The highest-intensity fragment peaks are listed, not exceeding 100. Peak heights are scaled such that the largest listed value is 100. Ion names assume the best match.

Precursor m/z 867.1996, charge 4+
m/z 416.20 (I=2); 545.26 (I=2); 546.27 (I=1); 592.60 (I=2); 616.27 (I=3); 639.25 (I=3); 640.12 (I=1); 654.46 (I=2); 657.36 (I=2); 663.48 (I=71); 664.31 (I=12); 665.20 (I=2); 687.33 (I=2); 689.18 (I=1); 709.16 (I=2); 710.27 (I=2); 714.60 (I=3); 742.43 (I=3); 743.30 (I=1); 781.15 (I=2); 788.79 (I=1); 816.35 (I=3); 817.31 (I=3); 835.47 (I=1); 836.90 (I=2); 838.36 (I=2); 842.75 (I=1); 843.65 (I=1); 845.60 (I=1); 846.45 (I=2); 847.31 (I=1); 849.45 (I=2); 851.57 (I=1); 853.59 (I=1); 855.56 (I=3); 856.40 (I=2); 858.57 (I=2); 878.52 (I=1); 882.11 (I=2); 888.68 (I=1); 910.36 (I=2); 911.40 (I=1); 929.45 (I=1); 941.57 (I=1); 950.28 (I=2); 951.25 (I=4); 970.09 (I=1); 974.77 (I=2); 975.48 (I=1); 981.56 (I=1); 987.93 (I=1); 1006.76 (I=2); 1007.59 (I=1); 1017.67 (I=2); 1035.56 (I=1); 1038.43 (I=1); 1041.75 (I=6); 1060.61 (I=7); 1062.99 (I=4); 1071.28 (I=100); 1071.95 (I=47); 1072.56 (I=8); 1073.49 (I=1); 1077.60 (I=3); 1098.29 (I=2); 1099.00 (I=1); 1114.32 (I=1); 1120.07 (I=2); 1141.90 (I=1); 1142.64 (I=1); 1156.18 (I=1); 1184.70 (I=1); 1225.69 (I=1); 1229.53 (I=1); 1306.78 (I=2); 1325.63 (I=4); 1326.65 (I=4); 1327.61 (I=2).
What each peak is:
- 1071.28: b17++
- 663.48: y13++
- 616.27: y6
- 816.35: y8
- 855.56: b6
- 742.43: b5
- 687.33: y7
- 545.26: y5
- 856.40: b6 M+1
- 743.30: b5 M+1
- 546.27: y5 M+1
First choice: [+229.1629]-QAEAILSNQEYTLAHLEPPDSLEAAEAGIR
Probability correct: 0.99
Chemical formula: C148[13C]4H242N39[15N]O52
Precursor error: +1.9 ppm
Matched intensity: 50%
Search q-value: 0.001
Protein's organism: Homo sapiens
Neutral mass: 3464.769 Da

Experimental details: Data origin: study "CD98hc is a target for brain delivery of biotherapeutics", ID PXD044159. Organism of origin: Homo sapiens. Digestion of the proteins employed trypsin. Instrument = Orbitrap Fusion; fragmentation = CID. Low-resolution MS/MS; allow 0.5 m/z on fragment masses.